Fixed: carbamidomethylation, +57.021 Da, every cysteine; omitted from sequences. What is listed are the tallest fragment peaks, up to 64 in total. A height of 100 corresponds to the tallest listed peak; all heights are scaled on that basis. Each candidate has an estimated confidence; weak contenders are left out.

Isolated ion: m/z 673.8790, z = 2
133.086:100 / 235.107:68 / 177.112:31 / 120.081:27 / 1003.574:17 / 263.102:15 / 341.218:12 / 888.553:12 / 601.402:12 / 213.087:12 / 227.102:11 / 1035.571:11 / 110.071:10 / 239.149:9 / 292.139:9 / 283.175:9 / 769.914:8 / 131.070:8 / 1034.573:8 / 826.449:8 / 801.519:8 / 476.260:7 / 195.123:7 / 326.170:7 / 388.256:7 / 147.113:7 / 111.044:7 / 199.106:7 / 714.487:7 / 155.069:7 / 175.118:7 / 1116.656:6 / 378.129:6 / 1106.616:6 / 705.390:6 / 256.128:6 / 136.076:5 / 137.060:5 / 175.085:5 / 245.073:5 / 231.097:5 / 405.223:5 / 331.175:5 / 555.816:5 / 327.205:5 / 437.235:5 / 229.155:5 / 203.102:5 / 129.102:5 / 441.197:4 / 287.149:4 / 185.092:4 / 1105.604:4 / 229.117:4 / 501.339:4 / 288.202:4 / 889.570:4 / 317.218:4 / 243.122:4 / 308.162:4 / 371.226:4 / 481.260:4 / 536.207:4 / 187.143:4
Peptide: ETLDSSLSLLLR
Reliability: 0.99
Mods: none; Calculated monoisotopic mass: 1345.7453 Da; Error: -1.4 ppm; Bond coverage: 8 of 11; Observed mass: 1345.743 Da; Residues the ladder does not order: E1-T2, S8-L10
What each peak is:
y1: 175.118
a2: 203.102
b2-H2O: 213.087
b2: 231.097
y2: 288.202
b3-H2O: 326.170
b4-H2O: 441.197
y5: 601.402
y6: 714.487
y7: 801.519
y8: 888.553
y9: 1003.574
y10: 1116.656
Likely interfering peptide: DFDEPGHLAPTGMFLAGLK (3+), giving y1 147.113, b2 263.102, y3 317.218, b3 378.129, y4 388.256, y5 501.339, y10 1034.573, y11 1105.604

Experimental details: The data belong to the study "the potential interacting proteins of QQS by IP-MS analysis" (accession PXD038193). This one is from Arabidopsis thaliana. Recorded for this sample: material: anthers; time: flower stage 12-15; genotype: QQS overexpression (35S:QQS-Flag); extract: anti-FLAG immunoprecipitation. Cleavage enzyme: trypsin. Run on LTQ, fragmented with HCD.